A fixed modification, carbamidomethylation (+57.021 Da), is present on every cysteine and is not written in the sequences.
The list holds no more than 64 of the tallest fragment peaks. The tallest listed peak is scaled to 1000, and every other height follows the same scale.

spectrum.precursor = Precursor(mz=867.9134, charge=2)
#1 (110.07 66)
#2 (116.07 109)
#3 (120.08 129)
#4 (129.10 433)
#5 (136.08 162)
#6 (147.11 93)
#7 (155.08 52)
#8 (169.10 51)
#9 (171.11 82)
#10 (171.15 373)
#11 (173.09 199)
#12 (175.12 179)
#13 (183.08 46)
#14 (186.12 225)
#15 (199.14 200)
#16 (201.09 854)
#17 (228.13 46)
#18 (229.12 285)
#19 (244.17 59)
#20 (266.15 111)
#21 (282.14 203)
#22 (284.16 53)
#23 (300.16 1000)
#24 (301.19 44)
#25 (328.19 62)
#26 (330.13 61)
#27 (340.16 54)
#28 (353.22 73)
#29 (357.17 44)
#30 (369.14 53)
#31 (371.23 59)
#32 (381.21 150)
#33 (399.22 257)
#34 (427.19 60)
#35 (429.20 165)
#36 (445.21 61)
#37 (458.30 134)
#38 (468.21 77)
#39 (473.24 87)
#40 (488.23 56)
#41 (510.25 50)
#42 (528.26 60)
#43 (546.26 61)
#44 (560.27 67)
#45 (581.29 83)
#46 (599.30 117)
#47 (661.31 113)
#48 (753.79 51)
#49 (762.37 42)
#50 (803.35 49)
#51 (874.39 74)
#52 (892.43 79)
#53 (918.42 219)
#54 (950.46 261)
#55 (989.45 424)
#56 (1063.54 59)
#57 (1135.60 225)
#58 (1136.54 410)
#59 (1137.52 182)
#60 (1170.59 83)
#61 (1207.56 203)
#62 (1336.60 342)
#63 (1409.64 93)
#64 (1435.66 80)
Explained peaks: 300.16 (b3), 201.09 (b2), 989.45 (y10), 171.15 (int. VV-CO), 1336.60 (y13), 229.12 (int. VE), 399.22 (b4), 186.12 (int. GK), 918.42 (y9), 282.14 (b3-H2O), 1207.56 (y12), 199.14 (int. VV), 173.09 (a2), 381.21 (b4-H2O), 120.08 (imm. F), 599.30 (b6), 661.31 (y7), 116.07 (y1), 473.24 (y5), 581.29 (b6-H2O), 171.11 (int. AV), 1435.66 (y14), 560.27 (y6), 328.19 (int. VVE), 528.26 (b5), 371.23 (a4), 244.17 (y2), 284.16 (y3-NH3), 510.25 (b5-H2O), 183.08 (b2-H2O), 301.19 (y3)
Proposed sequence: EAVVEAFAEQTSGDGKP 99%
PTMs: none
Chemical formula: C74H115N19O29
Intensity explained: 63%
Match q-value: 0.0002
Measured neutral mass: 1733.812 Da

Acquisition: The sample under study is from Trypanosoma brucei. The sample: material: cells; time: bloodstream form. Protein cleavage by trypsin. The experiment used Q Exactive as its mass spectrometer. Fragment peaks have been charge-reduced to 1+ wherever their charge could be determined.